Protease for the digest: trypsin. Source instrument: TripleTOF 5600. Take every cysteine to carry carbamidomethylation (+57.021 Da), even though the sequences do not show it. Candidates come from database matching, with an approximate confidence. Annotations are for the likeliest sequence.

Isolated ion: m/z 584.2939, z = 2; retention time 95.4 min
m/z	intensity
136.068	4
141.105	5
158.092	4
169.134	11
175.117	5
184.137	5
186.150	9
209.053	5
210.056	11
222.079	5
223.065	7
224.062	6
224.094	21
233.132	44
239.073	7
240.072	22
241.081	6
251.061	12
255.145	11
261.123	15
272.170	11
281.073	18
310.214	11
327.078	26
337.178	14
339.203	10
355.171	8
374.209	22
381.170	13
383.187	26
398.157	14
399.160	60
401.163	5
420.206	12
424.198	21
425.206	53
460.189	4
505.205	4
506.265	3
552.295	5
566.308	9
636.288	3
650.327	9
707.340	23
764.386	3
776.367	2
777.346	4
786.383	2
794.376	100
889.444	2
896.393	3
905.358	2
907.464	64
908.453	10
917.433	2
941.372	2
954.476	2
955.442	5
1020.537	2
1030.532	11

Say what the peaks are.
mz,ion
175.12,y1
272.17,y2
506.27,y4
650.33,y6
707.34,y7
794.38,y8
907.46,y9
1020.54,y10
261.12,b2
374.21,b3
896.39,b9
158.09,y1-NH3
255.15,y2-NH3
776.37,y8-H2O
777.35,y8-NH3
889.44,y9-H2O
233.13,a2
552.30,prec-CH4SO^2

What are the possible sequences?
  M[Oxidation]IISGGSAYPR, 99%

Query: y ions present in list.
y1, y2, y4, y6, y7, y8, y9 and y10.